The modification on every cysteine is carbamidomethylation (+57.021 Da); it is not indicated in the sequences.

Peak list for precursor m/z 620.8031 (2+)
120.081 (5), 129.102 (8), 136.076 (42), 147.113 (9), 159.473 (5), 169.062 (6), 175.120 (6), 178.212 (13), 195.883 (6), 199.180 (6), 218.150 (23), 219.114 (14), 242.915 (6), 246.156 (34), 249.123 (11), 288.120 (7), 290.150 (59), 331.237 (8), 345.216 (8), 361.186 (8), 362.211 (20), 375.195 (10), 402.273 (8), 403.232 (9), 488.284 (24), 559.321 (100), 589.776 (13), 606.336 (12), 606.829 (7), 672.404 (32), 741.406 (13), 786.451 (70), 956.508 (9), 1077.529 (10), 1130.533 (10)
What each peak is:
* 175.120 = y1 +R
* 246.156 = y2 +A
* 375.195 = y3 +E
* 488.284 = y4 +L
* 559.321 = y5 +A
* 672.404 = y6 +L
* 786.451 = y7 +N
* 1077.529 = y10 +GSM[+15.9949]
* 136.076 = immonium Y
Peptide: YGSM[+15.9949]NLALEAR - almost certain, 99%
Modified residues: oxidation on M4
Bond coverage: 8 of 10
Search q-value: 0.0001
Protein's organism: Trichoplusia ni
Precursor neutral mass: 1239.592 Da

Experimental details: The study's record names Spodoptera frugiperda and Trichoplusia ni. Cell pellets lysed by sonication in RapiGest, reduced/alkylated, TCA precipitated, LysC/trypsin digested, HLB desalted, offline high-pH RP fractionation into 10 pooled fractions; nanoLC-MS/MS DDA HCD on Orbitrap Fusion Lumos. Recorded for this sample: strain: High Five; material: cells; extract: tryptic peptides, high pH reversed-phase prefractionated; method: MaxQuant Andromeda peak list, HCD FTMS. Digestion protease: trypsin. Note that fragments of known charge are reported as if singly charged.